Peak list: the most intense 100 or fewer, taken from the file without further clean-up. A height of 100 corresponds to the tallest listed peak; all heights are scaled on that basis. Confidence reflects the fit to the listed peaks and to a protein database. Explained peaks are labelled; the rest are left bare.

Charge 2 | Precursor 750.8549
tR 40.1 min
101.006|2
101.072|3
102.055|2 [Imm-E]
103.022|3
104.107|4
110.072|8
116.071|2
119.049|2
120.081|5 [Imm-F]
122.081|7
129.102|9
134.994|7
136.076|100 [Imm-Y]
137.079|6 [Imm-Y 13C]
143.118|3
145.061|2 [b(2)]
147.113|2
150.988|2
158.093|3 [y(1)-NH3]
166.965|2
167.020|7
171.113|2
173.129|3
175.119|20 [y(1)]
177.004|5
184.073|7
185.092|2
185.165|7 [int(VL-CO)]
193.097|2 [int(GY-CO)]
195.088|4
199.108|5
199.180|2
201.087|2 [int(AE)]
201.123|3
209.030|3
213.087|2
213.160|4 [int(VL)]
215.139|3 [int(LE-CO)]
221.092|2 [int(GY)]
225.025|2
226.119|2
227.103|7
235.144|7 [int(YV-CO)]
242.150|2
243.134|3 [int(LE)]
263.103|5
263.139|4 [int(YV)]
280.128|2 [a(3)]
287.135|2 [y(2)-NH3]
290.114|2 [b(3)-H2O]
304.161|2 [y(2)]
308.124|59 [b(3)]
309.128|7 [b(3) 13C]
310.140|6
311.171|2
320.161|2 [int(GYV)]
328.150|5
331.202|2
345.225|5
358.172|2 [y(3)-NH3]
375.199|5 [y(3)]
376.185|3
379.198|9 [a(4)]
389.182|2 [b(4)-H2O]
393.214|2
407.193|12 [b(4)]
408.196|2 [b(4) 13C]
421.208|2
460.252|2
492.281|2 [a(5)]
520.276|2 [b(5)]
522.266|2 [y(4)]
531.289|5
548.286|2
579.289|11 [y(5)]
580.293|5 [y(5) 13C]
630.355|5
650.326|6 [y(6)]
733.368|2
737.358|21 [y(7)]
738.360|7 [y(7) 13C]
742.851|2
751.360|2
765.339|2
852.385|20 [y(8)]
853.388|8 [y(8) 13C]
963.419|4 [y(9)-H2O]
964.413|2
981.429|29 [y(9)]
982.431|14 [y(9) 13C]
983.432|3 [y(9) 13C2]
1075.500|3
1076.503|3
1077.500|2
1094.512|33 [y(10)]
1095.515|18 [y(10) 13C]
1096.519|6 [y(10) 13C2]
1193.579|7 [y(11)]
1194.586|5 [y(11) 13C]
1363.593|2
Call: SGYVLEDSAGFAER
Confidence in the match: almost certain, 99%
Error: +4.0 ppm
Matched intensity: 73%
Bonds covered: 12 of 13
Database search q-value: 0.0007

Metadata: Taxon: Macrostomum lignano. Recorded for this sample: strain: DV1. The digestion used trypsin. How were the spectra acquired? On Q Exactive, using HCD.